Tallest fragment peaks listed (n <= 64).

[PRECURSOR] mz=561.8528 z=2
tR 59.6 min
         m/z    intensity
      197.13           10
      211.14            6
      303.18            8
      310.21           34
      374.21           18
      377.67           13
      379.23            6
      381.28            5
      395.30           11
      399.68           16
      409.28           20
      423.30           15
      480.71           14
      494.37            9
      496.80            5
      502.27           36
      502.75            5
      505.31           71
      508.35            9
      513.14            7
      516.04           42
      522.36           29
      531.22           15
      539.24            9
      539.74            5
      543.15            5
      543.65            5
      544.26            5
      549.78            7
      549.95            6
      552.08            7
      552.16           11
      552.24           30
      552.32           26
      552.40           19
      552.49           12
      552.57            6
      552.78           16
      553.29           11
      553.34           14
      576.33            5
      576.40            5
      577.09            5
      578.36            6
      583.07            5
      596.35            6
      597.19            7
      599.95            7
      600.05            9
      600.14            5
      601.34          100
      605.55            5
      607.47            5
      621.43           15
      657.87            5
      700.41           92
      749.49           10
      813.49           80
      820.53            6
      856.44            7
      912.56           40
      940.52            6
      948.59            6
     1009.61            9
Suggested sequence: IPVLVVQAQR - 99%
Modified residues: none; Mass error: -0.9 ppm; Matched intensity: 62%; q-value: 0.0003; Organism: Homo sapiens; Observed mass: 1121.691 Da; Order not shown by the fragments: none
Marked peaks: 197.13 = int PV | 211.14 = b2 | 303.18 = y2 | 310.21 = b3 | 374.21 = y3 | 395.30 = a4 | 409.28 = int PVLV | 423.30 = b4 | 494.37 = a5 | 496.80 = y9-NH3++ | 502.27 = y4 | 505.31 = y9++ | 508.35 = int PVLVV | 522.36 = b5 | 553.34 = precursor-NH3++ | 601.34 = y5 | 621.43 = b6 | 700.41 = y6 | 749.49 = b7 | 813.49 = y7 | 820.53 = b8 | 912.56 = y8 | 948.59 = b9 | 1009.61 = y9

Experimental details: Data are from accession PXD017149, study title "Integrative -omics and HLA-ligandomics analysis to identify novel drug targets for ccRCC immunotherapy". Species sampled: Homo sapiens. Recorded for this sample: material: tumor tissue; clinical group: clear cell renal cell carcinoma; extract: HLA class I peptides (W6/32 immunoprecipitation). Keep in mind that nobody digested this sample with a protease before measuring it. Run on LTQ Orbitrap, fragmented with CID.